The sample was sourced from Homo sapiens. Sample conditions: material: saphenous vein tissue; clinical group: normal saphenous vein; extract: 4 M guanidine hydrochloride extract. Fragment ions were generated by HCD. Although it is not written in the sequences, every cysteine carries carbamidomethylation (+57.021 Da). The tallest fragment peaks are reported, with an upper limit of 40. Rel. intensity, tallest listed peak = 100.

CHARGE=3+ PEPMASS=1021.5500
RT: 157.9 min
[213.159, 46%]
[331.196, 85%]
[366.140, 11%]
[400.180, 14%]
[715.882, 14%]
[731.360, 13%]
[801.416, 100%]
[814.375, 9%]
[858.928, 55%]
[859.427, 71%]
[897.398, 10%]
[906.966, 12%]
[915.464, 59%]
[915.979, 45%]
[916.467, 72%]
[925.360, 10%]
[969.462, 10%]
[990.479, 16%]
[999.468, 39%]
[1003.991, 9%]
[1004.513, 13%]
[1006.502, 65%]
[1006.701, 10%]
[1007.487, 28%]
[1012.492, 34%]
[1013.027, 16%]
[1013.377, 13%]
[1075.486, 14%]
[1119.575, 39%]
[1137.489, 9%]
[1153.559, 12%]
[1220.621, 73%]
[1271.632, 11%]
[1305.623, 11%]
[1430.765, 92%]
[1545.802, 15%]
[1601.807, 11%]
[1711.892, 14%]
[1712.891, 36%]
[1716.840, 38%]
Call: HGTVKAENGKLVINGNPITIFQERDPSK - fairly high, 90%
Chemical formula: C134H220N40O42; Calculated mass: 3061.6309 Da; Intensity explained: 54%; Source protein: Glyceraldehyde-3-phosphate dehydrogenase (GAPDH, P04406); Position in protein: 57-84; Organism: Homo sapiens; Order taken from the database: H1-N14, G15-N16, P17-I18, E23-D25, P26-K28
Assigned peaks:
mz,ion
331.196,y3
731.360,y6
859.427,y7
1006.502,y8
1119.575,y9
1220.621,y10
1430.765,y12
715.882,y12++
1601.807,y14
801.416,y14++
1004.513,b10-H2O
1711.892,b17-H2O
1712.891,b17-NH3
213.159,int. LV